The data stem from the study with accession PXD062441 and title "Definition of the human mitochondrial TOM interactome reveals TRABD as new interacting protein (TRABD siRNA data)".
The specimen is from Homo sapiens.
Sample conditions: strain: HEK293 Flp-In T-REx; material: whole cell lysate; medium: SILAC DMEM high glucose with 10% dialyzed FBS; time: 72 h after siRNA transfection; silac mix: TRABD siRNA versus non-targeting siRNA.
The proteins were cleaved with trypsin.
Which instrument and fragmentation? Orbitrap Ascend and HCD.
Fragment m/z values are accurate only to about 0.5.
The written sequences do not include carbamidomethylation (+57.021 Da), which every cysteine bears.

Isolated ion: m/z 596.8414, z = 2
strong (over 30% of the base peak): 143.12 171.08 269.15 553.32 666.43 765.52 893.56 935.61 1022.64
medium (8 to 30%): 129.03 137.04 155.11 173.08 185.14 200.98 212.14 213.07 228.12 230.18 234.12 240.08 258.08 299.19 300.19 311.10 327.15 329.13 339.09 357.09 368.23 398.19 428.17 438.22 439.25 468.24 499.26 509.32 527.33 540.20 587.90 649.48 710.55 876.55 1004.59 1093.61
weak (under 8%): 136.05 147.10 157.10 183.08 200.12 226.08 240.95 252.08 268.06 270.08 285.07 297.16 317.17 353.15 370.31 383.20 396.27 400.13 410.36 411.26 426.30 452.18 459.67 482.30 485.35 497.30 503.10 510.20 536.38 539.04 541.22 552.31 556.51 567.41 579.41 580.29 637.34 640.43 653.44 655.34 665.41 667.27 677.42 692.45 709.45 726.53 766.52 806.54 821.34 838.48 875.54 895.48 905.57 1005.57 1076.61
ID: VAEQVLNAVNK[Label:13C(6)15N(2)] (almost certain)
Mods: a heavy SILAC label on K11 | Molecular formula: C45[13C]6H89N13[15N]2O17 | Monoisotopic mass: 1191.6703 Da | Mass error: -1.7 ppm | Bond coverage: 10 of 10 | Protein's organism: Homo sapiens | Observed mass: 1191.668 Da
Peak labels:
y1-18: 137.04
a2: 143.12
y1: 155.11
b2: 171.08
y2: 269.15
b3: 300.19
y3: 368.23
y7(2+): 383.20
a4: 400.13
b4: 428.17
y4: 439.25
a5: 499.26
b5-18: 509.32
b5: 527.33
y5-17: 536.38
y5: 553.32
parent-18(2+): 587.90
b6: 640.43
y6: 666.43
y6+i: 667.27
y7: 765.52
y7+i: 766.52
y8-18: 875.54
y8-17: 876.55
y8: 893.56
y9-18: 1004.59
y9: 1022.64
y10-17: 1076.61
y10: 1093.61